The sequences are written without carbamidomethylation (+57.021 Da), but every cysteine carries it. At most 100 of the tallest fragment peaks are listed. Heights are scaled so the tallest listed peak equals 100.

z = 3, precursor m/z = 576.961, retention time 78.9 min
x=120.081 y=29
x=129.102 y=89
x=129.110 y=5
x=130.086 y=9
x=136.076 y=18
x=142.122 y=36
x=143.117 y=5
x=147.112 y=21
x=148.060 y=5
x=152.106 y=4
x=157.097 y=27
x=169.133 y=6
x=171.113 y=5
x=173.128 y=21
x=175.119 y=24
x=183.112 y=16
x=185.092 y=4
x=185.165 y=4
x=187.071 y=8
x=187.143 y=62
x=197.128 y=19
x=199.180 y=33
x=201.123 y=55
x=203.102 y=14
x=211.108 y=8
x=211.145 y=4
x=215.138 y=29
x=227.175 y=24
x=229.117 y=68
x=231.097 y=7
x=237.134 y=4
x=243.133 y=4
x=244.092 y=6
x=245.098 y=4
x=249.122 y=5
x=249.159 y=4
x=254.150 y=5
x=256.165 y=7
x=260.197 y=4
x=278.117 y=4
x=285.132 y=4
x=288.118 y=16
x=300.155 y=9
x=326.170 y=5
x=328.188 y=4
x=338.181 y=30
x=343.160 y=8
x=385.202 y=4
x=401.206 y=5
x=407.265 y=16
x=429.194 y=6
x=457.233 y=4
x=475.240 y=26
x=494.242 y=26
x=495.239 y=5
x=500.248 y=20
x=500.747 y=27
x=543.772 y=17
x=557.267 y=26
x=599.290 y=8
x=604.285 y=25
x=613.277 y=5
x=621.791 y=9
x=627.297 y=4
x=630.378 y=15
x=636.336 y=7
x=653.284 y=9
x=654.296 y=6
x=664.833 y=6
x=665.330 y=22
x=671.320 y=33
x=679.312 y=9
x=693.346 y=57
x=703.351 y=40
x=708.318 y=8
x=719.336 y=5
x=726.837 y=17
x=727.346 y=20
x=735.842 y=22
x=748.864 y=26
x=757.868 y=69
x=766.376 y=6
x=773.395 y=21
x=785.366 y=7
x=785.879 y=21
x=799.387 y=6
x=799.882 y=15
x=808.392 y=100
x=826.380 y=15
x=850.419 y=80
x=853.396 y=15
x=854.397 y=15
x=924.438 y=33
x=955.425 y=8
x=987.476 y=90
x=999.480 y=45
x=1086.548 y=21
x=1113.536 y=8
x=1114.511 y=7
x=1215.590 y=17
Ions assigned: y1 +R at 175.12, y2 +Y at 338.18, y3 +H at 475.24, y4 +E at 604.29, y5 +V at 703.35, y6 +F at 850.42, y7 +H at 987.48, y7 2+ at 494.24, y8 +V at 1086.55, y8 2+ at 543.77, y9 +E at 1215.59, y10 2+ +L at 664.83, y11 2+ +G at 693.35, y12 2+ +E at 757.87, y13 2+ +T at 808.39, b2 +IT at 215.14, b4 +EG at 401.21, y3-H2O at 457.23, y9-H2O 2+ at 599.29, y12-H2O 2+ at 748.86, y13-H2O 2+ at 799.39, y13-NH3 2+ at 799.88, b2-H2O at 197.13, b3-H2O at 326.17, a2 at 187.14, internal-GL-CO at 143.12, internal-GL at 171.11, internal-EG at 187.07, internal-EV-CO at 201.12, internal-TE-CO at 203.10, internal-EV-H2O at 211.11, internal-EV at 229.12, internal-TE at 231.10, internal-VH at 237.13, internal-LE at 243.13, internal-HF at 285.13, internal-TEG at 288.12, internal-EGL at 300.16, internal-EGLE at 429.19, F immonium at 120.08, Y immonium at 136.08
Proposed peptides:
* ITEGLEVHFVEHYR: secure
Mods: none
Chemical formula: C79H117N21O23
Theoretical neutral mass: 1727.8631 Da
Intensity explained: 56%
Cleavages seen: 13 of 13
Source protein: Lon protease homolog, mitochondrial (LONP1, P36776)
Position in protein: 927-940
Further peaks fit a co-eluting peptide: GVVEVENPEHNDFLK, 3+, precursor 575.95. Ions: y1 at 147.11, b2 at 157.10, b3 at 256.17, y2 at 260.20, y3 at 407.27, y5 at 636.34, y6 at 773.40, y8 at 999.48, y9 at 1113.54

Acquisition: The sample analysed here came from Homo sapiens. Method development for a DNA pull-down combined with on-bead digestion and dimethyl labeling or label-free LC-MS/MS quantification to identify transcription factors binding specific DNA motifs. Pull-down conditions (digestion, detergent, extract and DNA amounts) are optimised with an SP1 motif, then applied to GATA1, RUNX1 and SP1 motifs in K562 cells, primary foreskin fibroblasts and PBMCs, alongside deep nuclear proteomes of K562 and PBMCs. The peptide ions were fragmented by HCD.